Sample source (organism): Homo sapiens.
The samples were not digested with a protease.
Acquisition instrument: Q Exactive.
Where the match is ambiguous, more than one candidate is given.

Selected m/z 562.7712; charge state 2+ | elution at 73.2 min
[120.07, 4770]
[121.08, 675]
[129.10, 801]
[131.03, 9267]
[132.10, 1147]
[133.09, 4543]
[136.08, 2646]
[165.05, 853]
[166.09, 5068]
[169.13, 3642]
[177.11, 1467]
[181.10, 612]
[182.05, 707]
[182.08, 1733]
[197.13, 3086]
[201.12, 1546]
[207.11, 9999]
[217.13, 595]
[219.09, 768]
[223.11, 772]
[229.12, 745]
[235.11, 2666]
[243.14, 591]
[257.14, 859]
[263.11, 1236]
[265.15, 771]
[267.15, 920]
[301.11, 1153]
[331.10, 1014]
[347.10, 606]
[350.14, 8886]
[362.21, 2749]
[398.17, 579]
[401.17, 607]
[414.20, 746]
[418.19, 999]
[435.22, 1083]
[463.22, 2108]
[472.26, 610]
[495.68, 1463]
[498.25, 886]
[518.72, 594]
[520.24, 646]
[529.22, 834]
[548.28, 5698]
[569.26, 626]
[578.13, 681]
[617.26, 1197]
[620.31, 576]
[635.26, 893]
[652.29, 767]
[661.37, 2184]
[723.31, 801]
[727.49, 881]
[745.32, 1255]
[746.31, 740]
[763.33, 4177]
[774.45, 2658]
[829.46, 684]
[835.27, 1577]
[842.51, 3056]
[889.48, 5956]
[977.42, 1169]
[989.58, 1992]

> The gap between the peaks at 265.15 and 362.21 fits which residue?
The spacing of 97.06 matches proline (P), whose residue mass is 97.05.

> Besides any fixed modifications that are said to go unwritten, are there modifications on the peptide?
Negative.

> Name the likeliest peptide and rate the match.
1. SFDIGDQPVF [0.99]

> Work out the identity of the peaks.
166.09 y1
207.11 a2
235.11 b2
265.15 y2
301.11 internal GDQ
350.14 b3
362.21 y3
398.17 internal GDQP
401.17 internal DIGD
414.20 internal IGDQ
435.22 a4
463.22 b4
472.26 y4-H2O
520.24 b5
617.26 b6-H2O
635.26 b6
763.33 b7

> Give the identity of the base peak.
m/z: 207.11 | Ion: a2 | Description: the first 2 residues (SF), charge 1+, minus CO